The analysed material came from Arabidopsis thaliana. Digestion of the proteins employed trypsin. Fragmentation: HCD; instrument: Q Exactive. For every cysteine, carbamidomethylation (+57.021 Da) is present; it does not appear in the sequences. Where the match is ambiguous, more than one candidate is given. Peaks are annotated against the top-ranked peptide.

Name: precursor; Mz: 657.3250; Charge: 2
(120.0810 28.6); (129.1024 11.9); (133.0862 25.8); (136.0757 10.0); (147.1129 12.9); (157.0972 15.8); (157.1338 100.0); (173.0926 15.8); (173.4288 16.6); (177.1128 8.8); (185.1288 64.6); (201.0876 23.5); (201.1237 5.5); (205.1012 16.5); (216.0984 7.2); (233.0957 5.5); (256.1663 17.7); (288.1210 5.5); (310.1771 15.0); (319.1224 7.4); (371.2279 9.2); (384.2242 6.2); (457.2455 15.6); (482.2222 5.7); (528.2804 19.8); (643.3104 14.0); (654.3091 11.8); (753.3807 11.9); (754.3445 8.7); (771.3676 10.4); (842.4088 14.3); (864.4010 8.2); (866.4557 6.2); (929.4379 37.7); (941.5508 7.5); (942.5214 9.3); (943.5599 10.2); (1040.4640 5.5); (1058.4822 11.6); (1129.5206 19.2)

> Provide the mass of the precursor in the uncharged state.
M = (m/z − 1.00728) × 2 = 1312.635 Da.

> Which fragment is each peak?
147.1129 is y_1 +K, 310.1771 is y_2 +Y, 457.2455 is y_3 +F, 528.2804 is y_4 +A, 643.3104 is y_5 +D, 771.3676 is y_6 +Q, 842.4088 is y_7 +A, 929.4379 is y_8 +S, 1058.4822 is y_9 +E, 1129.5206 is y_10 +A, 185.1288 is b_2 +AL, 256.1663 is b_3 +A, 129.1024 is y_1-H2O, 754.3445 is y_6-NH3, 1040.4640 is y_9-H2O, 654.3091 is b_7-NH3, 157.1338 is a_2, 173.0926 is AE-CO internal, 201.0876 is AE internal, 288.1210 is AES internal, 120.0810 is imm(F), 136.0757 is imm(Y)

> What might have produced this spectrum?
ALAESAQDAFYK
P(correct): 99%

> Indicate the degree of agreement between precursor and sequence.
Taking 657.3222 as the calculated m/z, the error equals +4.2 ppm.

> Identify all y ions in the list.
y1, y2, y3, y4, y5, y6, y7, y8, y9 and y10.

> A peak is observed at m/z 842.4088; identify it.
The signal at m/z 842.4088 is annotated y_7: the last 7 residues (AQDAFYK), charge 1+.